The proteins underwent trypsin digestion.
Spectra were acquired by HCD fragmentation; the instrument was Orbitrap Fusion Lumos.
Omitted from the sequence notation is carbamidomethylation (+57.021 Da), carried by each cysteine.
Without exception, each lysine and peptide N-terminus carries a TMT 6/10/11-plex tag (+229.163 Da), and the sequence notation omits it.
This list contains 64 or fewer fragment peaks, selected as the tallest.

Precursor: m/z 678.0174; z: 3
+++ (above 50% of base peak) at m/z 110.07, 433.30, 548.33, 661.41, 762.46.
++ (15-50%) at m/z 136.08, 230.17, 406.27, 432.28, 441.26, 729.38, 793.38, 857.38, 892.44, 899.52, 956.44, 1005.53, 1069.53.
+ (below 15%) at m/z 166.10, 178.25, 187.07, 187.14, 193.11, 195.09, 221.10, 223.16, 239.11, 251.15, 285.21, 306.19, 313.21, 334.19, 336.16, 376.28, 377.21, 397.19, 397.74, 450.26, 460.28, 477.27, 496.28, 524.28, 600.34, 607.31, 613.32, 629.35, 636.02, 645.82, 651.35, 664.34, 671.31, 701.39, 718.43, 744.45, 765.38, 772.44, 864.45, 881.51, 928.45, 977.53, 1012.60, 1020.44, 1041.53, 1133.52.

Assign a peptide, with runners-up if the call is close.
M(ox)FM(ox)GEYLHTIDGK
Confidence: 99%

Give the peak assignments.
376.28 → y1
433.30 → y2
548.33 → y3
661.41 → y4
762.46 → y5
899.52 → y6
450.26 → y6^2
1012.60 → y7
377.21 → b1
524.28 → b2
671.31 → b3
857.38 → b5
1020.44 → b6
1133.52 → b7
744.45 → y5-H2O
881.51 → y6-H2O
441.26 → y6-H2O^2
460.28 → b2-CH4SO
607.31 → b3-CH4SO
664.34 → b4-CH4SO
793.38 → b5-CH4SO
956.44 → b6-CH4SO
1069.53 → b7-CH4SO
496.28 → a2
187.07 → internal GE
221.10 → internal HT-H2O
223.16 → internal LH-CO
239.11 → internal HT
251.15 → internal LH
110.07 → immonium H
136.08 → immonium Y
230.17 → cleaved tag